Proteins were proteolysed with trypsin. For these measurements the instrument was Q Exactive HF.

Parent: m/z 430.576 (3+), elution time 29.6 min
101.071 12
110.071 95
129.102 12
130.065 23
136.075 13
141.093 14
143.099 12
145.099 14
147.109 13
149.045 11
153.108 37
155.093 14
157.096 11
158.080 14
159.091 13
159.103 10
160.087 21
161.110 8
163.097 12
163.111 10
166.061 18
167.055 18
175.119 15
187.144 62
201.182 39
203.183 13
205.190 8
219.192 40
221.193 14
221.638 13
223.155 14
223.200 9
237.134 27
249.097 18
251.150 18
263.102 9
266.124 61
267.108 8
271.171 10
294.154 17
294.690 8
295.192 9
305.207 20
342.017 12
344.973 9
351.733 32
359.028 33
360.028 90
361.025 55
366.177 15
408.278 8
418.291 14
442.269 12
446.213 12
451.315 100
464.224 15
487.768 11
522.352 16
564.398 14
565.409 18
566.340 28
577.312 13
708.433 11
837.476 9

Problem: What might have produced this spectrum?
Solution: HQPTIFDK[+304.2054], probability 99%

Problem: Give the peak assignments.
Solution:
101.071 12 immonium Q
110.071 95 immonium H
129.102 12 unknown
130.065 23 unknown
136.075 13 unknown
141.093 14 unknown
143.099 12 unknown
145.099 14 unknown
147.109 13 unknown
149.045 11 unknown
153.108 37 unknown
155.093 14 unknown
157.096 11 unknown
158.080 14 unknown
159.091 13 unknown
159.103 10 unknown
160.087 21 unknown
161.110 8 unknown
163.097 12 unknown
163.111 10 unknown
166.061 18 unknown
167.055 18 unknown
175.119 15 unknown
187.144 62 unknown
201.182 39 unknown
203.183 13 unknown
205.190 8 unknown
219.192 40 unknown
221.193 14 unknown
221.638 13 unknown
223.155 14 unknown
223.200 9 unknown
237.134 27 unknown
249.097 18 b2-NH3+
251.150 18 unknown
263.102 9 unknown
266.124 61 b2+
267.108 8 unknown
271.171 10 unknown
294.154 17 unknown
294.690 8 unknown
295.192 9 unknown
305.207 20 unknown
342.017 12 unknown
344.973 9 unknown
351.733 32 unknown
359.028 33 unknown
360.028 90 unknown
361.025 55 unknown
366.177 15 unknown
408.278 8 unknown
418.291 14 unknown
442.269 12 unknown
446.213 12 b4-H2O+
451.315 100 y1+
464.224 15 b4+
487.768 11 unknown
522.352 16 unknown
564.398 14 unknown
565.409 18 unknown
566.340 28 y2+
577.312 13 b5+
708.433 11 unknown
837.476 9 unknown

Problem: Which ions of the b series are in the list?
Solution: b2, b4 and b5.

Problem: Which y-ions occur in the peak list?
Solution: y1 and y2.

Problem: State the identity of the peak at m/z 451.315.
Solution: Assignment for m/z 451.315: y1+, i.e. the last residue (K), charge 1+.